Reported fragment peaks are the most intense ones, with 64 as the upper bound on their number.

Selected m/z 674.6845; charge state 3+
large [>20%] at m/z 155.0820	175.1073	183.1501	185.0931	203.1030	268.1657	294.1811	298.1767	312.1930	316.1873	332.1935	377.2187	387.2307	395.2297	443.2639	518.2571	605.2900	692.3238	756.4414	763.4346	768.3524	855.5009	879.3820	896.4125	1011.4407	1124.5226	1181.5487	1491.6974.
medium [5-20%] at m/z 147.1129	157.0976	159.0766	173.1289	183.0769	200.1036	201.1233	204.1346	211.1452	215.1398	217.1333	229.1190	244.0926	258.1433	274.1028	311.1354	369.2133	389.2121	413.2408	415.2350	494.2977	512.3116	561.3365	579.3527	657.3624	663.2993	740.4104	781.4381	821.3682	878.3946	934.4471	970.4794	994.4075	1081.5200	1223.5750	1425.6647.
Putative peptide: TTLAPLTTVIDQYSE(cam)GQK, probability 70%
Identified fragments: 147.1129 is y1, 173.1289 is int. TV-CO, 175.1073 is a2, 183.1501 is int. PL-CO, 185.0931 is b2-H2O, 201.1233 is int. TV, 203.1030 is b2, 211.1452 is int. PL, 215.1398 is int. TL, 229.1190 is int. ID, 244.0926 is int. DQ, 258.1433 is y2-NH3, 274.1028 is int. SE(cam), 294.1811 is int. PLT-H2O, 298.1767 is b3-H2O, 312.1930 is int. PLT, 316.1873 is b3, 332.1935 is y3, 369.2133 is b4-H2O, 413.2408 is int. PLTT, 512.3116 is int. PLTTV, 518.2571 is y4, 579.3527 is b6-H2O, 605.2900 is y5, 768.3524 is y6, 878.3946 is y7-H2O, 879.3820 is y7-NH3, 896.4125 is y7, 994.4075 is y8-NH3, 1011.4407 is y8, 1124.5226 is y9

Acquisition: In terms of species, the sample is from Sordaria macrospora. The study establishes TurboID-based proximity labeling (BioID) in the filamentous fungus Sordaria macrospora, using the STRIPAK complex interactor SCI1 as bait. Four biological replicates of a deletion strain complemented with SCI1-TurboID and four of a control strain expressing free TurboID were biotin-boosted, and biotinylated proteins were affinity-enriched and quantified label-free. Protease for the digest: trypsin. The instrument in this experiment was Q Exactive HF. Charge deconvolution was applied to those fragments whose charge was readable.